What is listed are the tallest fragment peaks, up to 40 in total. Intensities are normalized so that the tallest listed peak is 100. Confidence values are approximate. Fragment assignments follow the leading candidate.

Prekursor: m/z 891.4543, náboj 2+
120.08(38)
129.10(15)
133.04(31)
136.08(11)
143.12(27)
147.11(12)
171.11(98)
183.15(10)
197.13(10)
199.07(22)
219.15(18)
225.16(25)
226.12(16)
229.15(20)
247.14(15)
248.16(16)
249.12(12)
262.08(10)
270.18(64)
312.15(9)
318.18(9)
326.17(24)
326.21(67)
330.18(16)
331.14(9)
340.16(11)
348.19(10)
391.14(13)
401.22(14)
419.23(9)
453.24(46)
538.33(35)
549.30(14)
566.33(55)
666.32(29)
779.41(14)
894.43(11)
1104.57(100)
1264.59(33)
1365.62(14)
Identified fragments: 147.11 (y1 +K) | 248.16 (y2 +T) | 666.32 (y6) | 779.41 (y7 +I) | 894.43 (y8 +D) | 1104.57 (y10 +PI) | 1264.59 (y11 +C(cam)) | 171.11 (b2 +VA) | 270.18 (b3 +V) | 129.10 (y1-H2O) | 143.12 (a2) | 219.15 (internal VF-CO) | 247.14 (internal VF) | 249.12 (internal FT) | 262.08 (internal TC(cam)) | 318.18 (internal AVF) | 326.17 (internal PID) | 330.18 (internal VFT-H2O) | 348.19 (internal VFT) | 419.23 (internal AVFT) | 120.08 (imm F) | 133.04 (imm C(cam))
Peptide: VAVFTC(cam)PIDISTTETK [very strong, 99%]
Modifications: carbamidomethylation on C6; Molecular formula: C78H128N18O27S; Monoisotopic mass: 1780.8917 Da; Matched intensity: 60%; Backbone bonds with an ion: 9 of 15; Protein: CCT-theta (DASC09_011280, A0AAV5QGB9); Neutral mass: 1780.894 Da

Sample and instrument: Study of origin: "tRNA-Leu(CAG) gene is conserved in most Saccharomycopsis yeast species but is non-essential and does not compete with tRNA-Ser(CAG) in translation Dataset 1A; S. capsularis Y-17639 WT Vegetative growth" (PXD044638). Species sampled: Saccharomycopsis capsularis. The peptides come from proteins digested with trypsin. The measurements were made on Q Exactive. Processing: isotope clusters collapsed and converted to charge 1; other peaks left as measured.